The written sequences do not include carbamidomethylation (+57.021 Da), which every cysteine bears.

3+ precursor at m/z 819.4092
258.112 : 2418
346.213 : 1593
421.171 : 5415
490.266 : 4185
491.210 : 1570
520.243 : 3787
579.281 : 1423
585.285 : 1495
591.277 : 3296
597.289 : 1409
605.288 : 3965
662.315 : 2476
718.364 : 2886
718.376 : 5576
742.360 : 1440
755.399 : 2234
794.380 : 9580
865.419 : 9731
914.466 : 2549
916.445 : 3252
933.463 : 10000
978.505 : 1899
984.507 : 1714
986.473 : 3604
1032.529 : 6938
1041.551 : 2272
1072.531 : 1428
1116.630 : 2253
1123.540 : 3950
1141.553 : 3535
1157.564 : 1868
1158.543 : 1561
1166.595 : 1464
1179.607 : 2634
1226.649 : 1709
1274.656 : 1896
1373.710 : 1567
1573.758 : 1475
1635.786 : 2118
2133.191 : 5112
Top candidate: QLGGSATAGLESSMSTLAGNFDSVR (confidence 60%)
Annotation: 794.38 -> y_7; 865.42 -> y_8; 978.51 -> y_9; 1072.53 -> b_12; 1141.55 -> b_13-18; 1166.60 -> y_11; 1573.76 -> b_17-18
Probable co-eluting peptide: DAAYVAAQNGTIVFVNTLDGSAAGK/3 at m/z 818.42, with 346.21 -> y_4; 421.17 -> b_4; 490.27 -> y_6; 520.24 -> b_5; 591.28 -> b_6; 605.29 -> y_7; 662.32 -> b_7; 718.38 -> y_8; 933.46 -> y_10; 1032.53 -> y_11; 1179.61 -> y_12

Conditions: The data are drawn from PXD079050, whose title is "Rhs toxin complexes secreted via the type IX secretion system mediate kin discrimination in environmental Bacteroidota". The sample is from Chryseobacterium nematophagum. Digestion: trypsin. Spectra were acquired on timsTOF HT.